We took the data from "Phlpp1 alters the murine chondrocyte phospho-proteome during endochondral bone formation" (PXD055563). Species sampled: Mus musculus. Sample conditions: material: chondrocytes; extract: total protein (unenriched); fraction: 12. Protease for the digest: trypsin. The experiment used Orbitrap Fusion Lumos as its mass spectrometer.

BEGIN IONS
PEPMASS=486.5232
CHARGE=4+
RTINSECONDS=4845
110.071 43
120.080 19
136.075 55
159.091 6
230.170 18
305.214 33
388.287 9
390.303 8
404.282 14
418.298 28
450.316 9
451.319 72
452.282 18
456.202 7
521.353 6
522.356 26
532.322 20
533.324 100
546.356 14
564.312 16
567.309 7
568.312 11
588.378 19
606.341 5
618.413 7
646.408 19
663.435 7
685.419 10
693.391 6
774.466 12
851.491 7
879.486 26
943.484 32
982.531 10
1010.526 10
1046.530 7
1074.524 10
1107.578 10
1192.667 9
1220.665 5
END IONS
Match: [TMTpro]-LQM[Oxidation]VEMPLAHK[TMTpro] + a sodium ion in place of a proton (+21.982 Da) (site open) [0.90]
Protein match: Serpin H1 (Serpinh1, P19324)
Observed mass: 1942.064 Da
Assigned peaks:
110.071  immonium H
305.214  tag ion
390.303  a1
418.298  b1
451.319  y1
546.356  b2
567.309  y7-H2O^2
588.378  y2
693.391  b3
879.486  b5-CH4SO
943.484  b5
1010.526  b6-CH4SO
1046.530  a6
1074.524  b6
1107.578  b7-CH4SO
1220.665  b8-CH4SO